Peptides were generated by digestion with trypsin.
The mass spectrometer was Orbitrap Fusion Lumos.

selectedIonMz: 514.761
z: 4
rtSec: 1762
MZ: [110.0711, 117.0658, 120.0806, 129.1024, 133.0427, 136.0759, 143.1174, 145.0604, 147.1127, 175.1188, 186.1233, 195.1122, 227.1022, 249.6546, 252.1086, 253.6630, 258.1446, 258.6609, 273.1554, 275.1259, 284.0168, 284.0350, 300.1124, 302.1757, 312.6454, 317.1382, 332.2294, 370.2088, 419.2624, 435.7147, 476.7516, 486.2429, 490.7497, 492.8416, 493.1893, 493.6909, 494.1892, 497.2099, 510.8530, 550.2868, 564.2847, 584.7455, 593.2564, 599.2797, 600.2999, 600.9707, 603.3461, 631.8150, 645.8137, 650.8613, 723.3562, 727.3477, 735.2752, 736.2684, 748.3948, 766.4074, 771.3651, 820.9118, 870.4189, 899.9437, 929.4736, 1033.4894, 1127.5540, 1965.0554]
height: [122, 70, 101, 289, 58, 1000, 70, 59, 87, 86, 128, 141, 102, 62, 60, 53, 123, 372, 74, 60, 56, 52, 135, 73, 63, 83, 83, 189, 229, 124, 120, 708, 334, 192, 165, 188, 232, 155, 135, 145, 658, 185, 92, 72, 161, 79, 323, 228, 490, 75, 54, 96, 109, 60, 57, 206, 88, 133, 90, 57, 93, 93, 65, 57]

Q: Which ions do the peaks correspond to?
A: immonium H (110.07) | a2 (117.07) | immonium F (120.08) | y1-H2O (129.10) | immonium Y (136.08) | b2 (145.06) | y1 (147.11) | internal GK (186.12) | y5-H2O²⁺ (249.65) | b3 (258.14) | y5²⁺ (258.66) | internal SGK (273.16) | y6²⁺ (302.18) | y3 (332.23) | internal PSGK (370.21) | y4 (419.26) | b10²⁺ (490.75) | b11²⁺ (564.28) | y16³⁺ (600.30) | y6 (603.35) | b12²⁺ (645.81) | b13²⁺ (727.35) | y14²⁺ (820.91) | y16²⁺ (899.94) | y8 (929.47) | b11 (1127.55)

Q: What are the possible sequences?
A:
1) SGLSAGHRDVFYYSPSGKK	confident

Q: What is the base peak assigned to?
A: m/z 136.0759 represents immonium Y, namely the immonium ion of tyrosine.

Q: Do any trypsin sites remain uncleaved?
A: Missed after R8 and K18; count 2.

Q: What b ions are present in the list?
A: b2, b3, b10, b11, b12 and b13.